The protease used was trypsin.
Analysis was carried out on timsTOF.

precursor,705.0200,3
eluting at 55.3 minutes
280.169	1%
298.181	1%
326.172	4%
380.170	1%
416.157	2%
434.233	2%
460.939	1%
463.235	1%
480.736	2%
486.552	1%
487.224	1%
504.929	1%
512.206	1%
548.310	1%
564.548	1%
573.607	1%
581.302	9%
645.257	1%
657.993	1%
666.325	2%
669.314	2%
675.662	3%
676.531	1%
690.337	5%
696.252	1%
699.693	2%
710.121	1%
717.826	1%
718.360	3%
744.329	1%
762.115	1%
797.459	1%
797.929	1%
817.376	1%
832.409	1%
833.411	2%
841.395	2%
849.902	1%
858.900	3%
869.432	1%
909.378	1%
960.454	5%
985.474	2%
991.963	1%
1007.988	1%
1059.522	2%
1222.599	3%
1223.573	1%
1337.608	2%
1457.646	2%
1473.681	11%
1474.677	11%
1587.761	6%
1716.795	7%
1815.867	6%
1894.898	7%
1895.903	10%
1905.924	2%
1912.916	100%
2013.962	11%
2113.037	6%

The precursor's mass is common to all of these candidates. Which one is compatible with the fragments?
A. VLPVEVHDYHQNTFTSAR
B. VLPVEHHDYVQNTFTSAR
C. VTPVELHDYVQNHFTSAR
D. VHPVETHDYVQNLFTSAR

Candidate C, VTPVELHDYVQNHFTSAR.

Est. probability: 0.99
Explained peaks: 280.169: b3-H2O, 298.181: b3, 326.172: int PVE, 416.157: int HDY, 434.233: y4, 480.736: y8++, 581.302: y5, 669.314: y11++, 718.360: y6, 832.409: y7, 849.902: y14-H2O++, 858.900: y14++, 960.454: y8, 1059.522: y9, 1222.599: y10, 1337.608: y11, 1457.646: y12-NH3, 1474.677: y12, 1587.761: y13, 1716.795: y14, 1815.867: y15, 1894.898: y16-H2O, 1895.903: y16-NH3, 1912.916: y16, 2013.962: y17, 2113.037: parent